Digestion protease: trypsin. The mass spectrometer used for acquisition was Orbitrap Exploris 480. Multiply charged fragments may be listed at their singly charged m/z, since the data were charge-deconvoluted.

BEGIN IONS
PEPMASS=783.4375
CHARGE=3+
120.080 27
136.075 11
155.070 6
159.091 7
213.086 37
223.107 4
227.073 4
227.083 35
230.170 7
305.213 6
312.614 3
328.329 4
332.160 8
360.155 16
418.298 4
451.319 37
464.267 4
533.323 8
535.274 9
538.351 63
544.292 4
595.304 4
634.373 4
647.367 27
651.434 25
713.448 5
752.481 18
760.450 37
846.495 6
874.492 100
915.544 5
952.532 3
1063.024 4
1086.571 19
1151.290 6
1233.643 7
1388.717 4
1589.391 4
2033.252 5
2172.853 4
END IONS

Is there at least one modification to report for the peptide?
Yes, it carries a TMTpro tag on the N-terminus and a TMTpro tag on K15.

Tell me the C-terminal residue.
Lysine, K.

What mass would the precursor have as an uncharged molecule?
First m/z − 1.00728, then × 3: 2347.291 Da.

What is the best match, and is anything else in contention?
[TMTpro]-LDNLNPDFLSYTLSK[TMTpro] 99%

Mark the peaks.
| m/z | ion |
|---|---|
| 451.319 | y1 |
| 538.351 | y2 |
| 651.434 | y3 |
| 752.481 | y4 |
| 915.544 | y5 |
| 418.298 | b1 |
| 533.323 | b2 |
| 647.367 | b3 |
| 760.450 | b4 |
| 874.492 | b5 |
| 1086.571 | b7 |
| 1233.643 | b8 |
| 846.495 | a5 |
| 213.086 | int PD |
| 360.155 | int PDF |
| 120.080 | Imm-F |
| 136.075 | Imm-Y |
| 305.213 | tag ion |

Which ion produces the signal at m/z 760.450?
The ion at m/z 760.450 is b4, corresponding to the first 4 residues (LDNL), charge 1+.